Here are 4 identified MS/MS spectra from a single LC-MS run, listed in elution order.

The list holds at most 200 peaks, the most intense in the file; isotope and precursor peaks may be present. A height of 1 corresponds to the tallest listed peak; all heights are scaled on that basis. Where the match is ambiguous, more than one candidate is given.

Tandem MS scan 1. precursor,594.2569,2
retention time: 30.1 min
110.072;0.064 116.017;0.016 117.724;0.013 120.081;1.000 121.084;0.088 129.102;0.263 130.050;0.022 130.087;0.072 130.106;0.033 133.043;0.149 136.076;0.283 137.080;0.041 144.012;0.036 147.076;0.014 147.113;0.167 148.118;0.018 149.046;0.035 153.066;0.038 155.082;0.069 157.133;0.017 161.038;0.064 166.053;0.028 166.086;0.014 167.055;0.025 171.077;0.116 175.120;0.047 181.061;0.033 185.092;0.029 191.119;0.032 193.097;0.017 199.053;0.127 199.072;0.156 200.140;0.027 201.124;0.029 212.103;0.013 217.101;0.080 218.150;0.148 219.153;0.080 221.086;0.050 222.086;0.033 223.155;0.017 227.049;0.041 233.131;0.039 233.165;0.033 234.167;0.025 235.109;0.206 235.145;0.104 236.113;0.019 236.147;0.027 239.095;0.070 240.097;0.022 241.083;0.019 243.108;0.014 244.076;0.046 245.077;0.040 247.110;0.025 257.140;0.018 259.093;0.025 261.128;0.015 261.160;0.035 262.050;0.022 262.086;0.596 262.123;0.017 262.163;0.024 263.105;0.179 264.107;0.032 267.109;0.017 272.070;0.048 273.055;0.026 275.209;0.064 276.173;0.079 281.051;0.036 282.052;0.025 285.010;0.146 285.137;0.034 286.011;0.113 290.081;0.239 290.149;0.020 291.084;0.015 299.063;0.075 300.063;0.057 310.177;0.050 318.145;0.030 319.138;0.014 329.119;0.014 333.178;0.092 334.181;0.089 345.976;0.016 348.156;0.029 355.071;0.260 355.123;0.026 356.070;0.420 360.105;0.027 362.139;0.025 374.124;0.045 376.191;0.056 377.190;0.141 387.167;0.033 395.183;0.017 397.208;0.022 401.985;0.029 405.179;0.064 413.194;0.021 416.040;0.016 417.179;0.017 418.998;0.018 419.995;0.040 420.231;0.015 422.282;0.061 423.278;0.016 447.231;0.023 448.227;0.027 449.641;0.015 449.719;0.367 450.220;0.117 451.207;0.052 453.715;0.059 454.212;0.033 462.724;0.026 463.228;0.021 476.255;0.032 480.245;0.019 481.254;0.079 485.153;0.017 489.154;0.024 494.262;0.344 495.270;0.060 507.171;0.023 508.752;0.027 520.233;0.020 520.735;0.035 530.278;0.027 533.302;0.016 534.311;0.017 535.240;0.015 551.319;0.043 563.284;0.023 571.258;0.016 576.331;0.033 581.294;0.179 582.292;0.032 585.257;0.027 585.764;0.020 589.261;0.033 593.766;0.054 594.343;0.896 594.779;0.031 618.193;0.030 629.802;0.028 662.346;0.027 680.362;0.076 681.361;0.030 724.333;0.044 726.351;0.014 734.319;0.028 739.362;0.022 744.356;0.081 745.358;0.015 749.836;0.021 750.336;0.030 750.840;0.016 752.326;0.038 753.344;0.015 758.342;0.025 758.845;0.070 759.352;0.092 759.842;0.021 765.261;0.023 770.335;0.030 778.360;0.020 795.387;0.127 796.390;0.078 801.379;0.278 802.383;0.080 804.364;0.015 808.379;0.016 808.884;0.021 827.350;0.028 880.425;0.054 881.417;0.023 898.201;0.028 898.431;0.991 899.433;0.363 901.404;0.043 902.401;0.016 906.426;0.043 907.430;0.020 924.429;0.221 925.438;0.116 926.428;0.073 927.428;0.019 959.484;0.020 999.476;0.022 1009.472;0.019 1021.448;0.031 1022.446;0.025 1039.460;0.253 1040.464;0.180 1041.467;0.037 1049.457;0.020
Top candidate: C(+57.02)EPGYSPSYK 0.99
Marked peaks: 129.10 = y1-H2O, 130.09 = y1-NH3, 130.11 = y1-H2O isotope, 133.04 = a1, 136.08 = imm(Y), 137.08 = imm(Y) isotope, 147.11 = y1, 148.12 = y1 isotope, 262.09 = a2, 272.07 = b2-H2O, 290.08 = b2, 291.08 = b2 isotope, 310.18 = y2, 318.15 = PGY internal, 348.16 = YSP internal, 397.21 = y3, 405.18 = PGYS internal, 449.72 = y8++, 450.22 = y8++ isotope, 476.26 = y4-H2O, 494.26 = y4, 495.27 = y4 isotope, 563.28 = y5-H2O, 581.29 = y5, 582.29 = y5 isotope, 585.26 = precursor-H2O++, 585.76 = precursor-H2O++ isotope, 589.26 = PGYSPS internal, 726.35 = y6-H2O, 744.36 = y6, 745.36 = y6 isotope, 801.38 = y7, 802.38 = y7 isotope, 880.43 = y8-H2O, 898.43 = y8, 899.43 = y8 isotope, 1009.47 = y9-H2O
Probable co-eluting peptide: FDEDEEFKK, charge 2, m/z 593.77; its peaks: 263.11 = b2, 275.21 = y2, 507.17 = b4, 551.32 = y4, 680.36 = y5, 765.26 = b6, 795.39 = y6, 924.43 = y7, 1039.46 = y8

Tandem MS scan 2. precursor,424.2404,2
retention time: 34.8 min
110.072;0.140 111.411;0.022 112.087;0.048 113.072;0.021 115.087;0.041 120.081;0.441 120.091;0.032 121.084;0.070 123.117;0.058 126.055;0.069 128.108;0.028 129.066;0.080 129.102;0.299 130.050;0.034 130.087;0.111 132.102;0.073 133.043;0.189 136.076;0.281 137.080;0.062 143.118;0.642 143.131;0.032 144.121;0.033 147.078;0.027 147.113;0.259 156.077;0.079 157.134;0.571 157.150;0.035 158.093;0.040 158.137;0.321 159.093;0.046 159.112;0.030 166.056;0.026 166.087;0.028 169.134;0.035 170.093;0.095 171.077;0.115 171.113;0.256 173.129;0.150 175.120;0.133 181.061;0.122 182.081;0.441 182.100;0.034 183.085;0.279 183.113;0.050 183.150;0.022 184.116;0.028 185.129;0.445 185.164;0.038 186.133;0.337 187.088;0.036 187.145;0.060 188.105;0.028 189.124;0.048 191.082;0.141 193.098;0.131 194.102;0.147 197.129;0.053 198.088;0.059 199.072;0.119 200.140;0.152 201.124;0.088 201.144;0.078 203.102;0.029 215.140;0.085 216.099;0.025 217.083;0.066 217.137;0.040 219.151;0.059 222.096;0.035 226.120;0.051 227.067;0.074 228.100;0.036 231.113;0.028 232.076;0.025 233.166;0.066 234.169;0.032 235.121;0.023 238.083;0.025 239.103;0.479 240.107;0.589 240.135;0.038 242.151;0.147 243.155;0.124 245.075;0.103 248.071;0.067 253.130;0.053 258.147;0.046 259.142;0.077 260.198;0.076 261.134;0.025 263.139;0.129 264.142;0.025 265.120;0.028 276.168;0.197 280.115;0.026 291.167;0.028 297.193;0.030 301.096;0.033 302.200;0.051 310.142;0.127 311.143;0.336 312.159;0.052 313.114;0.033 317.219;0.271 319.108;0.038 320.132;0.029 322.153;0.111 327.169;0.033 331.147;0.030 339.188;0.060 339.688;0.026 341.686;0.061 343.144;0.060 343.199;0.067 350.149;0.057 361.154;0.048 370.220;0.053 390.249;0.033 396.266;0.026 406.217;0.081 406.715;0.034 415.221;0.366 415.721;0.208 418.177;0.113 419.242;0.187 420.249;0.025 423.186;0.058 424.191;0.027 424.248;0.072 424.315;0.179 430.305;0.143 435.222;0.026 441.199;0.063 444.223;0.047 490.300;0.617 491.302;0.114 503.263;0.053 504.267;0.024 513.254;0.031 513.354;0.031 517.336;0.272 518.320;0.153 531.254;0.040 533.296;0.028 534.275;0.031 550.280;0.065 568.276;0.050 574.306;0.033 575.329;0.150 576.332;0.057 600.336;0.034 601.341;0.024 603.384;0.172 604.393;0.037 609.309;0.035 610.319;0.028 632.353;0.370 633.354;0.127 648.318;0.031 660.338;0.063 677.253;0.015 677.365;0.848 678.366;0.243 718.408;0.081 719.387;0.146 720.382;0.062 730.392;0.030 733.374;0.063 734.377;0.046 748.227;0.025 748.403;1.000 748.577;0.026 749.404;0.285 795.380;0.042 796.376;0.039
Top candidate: VAC(+57.02)SIGLK 0.99
Marked peaks: 129.10 = y1-H2O, 130.09 = y1-NH3, 133.04 = imm(C(cam)), 143.12 = a2, 144.12 = a2 isotope, 147.11 = y1, 171.11 = b2, 240.14 = SIG-H2O internal, 258.15 = SIG internal, 260.20 = y2, 301.10 = AC(+57.02)S-H2O internal, 317.22 = y3, 319.11 = AC(+57.02)S internal, 331.15 = b3, 339.19 = y6++, 339.69 = y6++ isotope, 343.14 = C(+57.02)SI-H2O internal, 361.15 = C(+57.02)SI internal, 418.18 = b4, 430.31 = y4, 513.25 = b5-H2O, 517.34 = y5, 660.34 = y6-NH3, 677.37 = y6, 678.37 = y6 isotope, 730.39 = y7-H2O, 748.40 = y7, 749.40 = y7 isotope

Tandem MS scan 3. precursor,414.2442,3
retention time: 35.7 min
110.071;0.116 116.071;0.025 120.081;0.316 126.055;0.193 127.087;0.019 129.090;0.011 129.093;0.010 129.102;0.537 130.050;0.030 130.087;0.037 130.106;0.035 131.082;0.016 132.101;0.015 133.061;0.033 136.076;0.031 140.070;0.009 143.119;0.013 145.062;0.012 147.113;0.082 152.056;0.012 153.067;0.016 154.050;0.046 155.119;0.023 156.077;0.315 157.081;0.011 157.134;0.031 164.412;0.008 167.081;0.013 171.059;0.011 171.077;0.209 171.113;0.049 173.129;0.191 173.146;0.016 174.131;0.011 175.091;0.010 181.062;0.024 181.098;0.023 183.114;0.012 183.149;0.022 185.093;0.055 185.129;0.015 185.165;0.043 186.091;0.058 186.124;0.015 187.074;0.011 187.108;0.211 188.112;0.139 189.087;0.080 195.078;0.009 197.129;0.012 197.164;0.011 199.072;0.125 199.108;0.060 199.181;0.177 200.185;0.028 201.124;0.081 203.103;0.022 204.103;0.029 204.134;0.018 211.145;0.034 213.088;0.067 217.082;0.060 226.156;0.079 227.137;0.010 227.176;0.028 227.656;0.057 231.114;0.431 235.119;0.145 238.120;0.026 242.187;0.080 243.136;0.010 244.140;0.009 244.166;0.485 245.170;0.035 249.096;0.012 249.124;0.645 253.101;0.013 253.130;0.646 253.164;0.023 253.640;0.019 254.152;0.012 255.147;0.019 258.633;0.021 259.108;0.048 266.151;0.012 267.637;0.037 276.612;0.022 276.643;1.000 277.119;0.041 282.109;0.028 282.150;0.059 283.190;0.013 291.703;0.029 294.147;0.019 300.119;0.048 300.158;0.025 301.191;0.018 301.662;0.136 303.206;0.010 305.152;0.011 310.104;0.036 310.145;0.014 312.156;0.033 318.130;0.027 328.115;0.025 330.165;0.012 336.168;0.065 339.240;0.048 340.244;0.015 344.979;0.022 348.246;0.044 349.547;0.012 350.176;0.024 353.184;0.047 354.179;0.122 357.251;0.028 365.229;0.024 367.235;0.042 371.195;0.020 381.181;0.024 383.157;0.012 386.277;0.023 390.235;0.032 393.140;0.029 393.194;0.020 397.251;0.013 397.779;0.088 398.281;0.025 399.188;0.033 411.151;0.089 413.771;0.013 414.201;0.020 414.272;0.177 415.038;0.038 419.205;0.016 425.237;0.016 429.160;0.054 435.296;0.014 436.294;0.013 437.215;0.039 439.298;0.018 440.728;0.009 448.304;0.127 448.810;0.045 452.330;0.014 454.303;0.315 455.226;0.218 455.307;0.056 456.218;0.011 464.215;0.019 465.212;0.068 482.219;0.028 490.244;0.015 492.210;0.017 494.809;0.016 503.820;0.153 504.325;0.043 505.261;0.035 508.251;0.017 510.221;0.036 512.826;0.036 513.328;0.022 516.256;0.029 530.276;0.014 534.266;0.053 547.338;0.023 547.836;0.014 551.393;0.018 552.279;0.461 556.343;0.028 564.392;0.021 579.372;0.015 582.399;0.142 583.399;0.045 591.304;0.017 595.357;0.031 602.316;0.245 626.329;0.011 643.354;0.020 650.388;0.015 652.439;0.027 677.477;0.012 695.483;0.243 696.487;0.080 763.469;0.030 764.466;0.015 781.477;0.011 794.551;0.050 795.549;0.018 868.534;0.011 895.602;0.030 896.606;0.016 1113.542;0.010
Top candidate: ESETVLKPLPK 0.99
Marked peaks: 129.10 = y1-H2O, 130.09 = y1-NH3, 130.11 = y1-H2O isotope, 147.11 = y1, 189.09 = a2, 199.07 = b2-H2O, 217.08 = b2, 226.16 = y2-H2O, 227.14 = y2-NH3, 227.66 = y4++, 244.17 = y2, 245.17 = y2 isotope, 283.19 = y5-NH3++, 291.70 = y5++, 312.16 = ETV-H2O internal, 318.13 = a3, 328.12 = b3-H2O, 330.17 = ETV internal, 339.24 = y3-H2O, 340.24 = y3-H2O isotope, 348.25 = y6++, 357.25 = y3, 397.78 = y7++, 398.28 = y7++ isotope, 429.16 = b4-H2O, 436.29 = y4-H2O, 439.30 = y8-H2O++, 448.30 = y8++, 448.81 = y8++ isotope, 454.30 = y4, 455.31 = y4 isotope, 503.82 = y9-H2O++, 504.33 = y9-H2O++ isotope, 512.83 = y9++, 513.33 = y9++ isotope, 547.34 = y10-H2O++, 547.84 = y10-H2O++ isotope, 556.34 = y10++, 582.40 = y5, 583.40 = y5 isotope, 695.48 = y6, 696.49 = y6 isotope, 794.55 = y7, 795.55 = y7 isotope, 895.60 = y8, 896.61 = y8 isotope

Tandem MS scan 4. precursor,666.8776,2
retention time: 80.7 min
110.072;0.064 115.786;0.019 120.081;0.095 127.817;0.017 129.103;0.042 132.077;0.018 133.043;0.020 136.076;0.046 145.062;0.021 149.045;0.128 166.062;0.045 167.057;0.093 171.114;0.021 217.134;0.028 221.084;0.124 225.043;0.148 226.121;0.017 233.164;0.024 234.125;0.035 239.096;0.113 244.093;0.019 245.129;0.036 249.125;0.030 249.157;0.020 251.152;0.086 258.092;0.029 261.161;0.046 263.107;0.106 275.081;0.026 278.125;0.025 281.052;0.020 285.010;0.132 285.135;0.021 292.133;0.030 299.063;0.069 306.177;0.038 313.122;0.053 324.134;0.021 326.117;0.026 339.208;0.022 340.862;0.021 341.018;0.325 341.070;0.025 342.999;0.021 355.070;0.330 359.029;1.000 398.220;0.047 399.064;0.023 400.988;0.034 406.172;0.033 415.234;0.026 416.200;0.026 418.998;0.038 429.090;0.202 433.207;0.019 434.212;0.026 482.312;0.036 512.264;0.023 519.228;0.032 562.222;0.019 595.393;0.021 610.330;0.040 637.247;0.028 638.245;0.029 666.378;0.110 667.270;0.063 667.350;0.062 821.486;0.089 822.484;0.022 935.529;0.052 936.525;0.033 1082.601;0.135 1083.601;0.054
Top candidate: IHFNPELPPLR 0.90
Marked peaks: 110.07 = imm(H), 120.08 = imm(F), 251.15 = b2, 398.22 = b3, 482.31 = y4, 512.26 = b4, 595.39 = y5, 610.33 = y10++, 821.49 = y7, 822.48 = y7 isotope, 935.53 = y8, 936.53 = y8 isotope, 1082.60 = y9, 1083.60 = y9 isotope

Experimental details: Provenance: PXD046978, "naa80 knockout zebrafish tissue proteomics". Derived from Danio rerio. Protease for the digest: trypsin. MS/MS on Orbitrap Exploris 480, fragmentation by HCD.